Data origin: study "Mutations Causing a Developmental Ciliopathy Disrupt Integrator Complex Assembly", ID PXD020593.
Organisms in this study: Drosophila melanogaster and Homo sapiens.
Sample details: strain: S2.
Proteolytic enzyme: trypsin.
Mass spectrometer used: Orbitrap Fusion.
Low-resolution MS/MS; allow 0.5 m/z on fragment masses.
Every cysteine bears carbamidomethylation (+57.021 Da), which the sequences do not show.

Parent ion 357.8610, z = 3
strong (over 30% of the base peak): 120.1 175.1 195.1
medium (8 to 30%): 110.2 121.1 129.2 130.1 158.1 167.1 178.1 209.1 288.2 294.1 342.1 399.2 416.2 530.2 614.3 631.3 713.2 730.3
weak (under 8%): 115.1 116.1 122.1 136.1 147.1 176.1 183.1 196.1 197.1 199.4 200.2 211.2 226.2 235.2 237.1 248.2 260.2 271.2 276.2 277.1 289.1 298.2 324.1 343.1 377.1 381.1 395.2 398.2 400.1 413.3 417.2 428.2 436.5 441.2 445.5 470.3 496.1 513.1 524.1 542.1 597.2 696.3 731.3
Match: FGHVTNQLR
Certainty: near certain, 99%
Could also be: none close
Mods: none | Monoisotopic mass: 1070.5621 Da | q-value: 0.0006 | Source protein: Integrator complex subunit 7 (defl, Q9VT41) | Precursor neutral mass: 1070.561 Da | Residues the ladder does not order: F1-H3
Peak labels: 120.1 is imm. F, 175.1 is y1, 342.1 is b3, 288.2 is y2, 399.2 is y3-17, 416.2 is y3, 631.3 is y5, 158.1 is y1-17, 730.3 is y6, 209.1 is y3^2, 614.3 is y5-17, 530.2 is y4, 324.1 is b3-18, 271.2 is y2-17, 417.2 is y3 M+1, 400.1 is y3-17 M+1, 398.2 is y3-18, 441.2 is b4, 731.3 is y6 M+1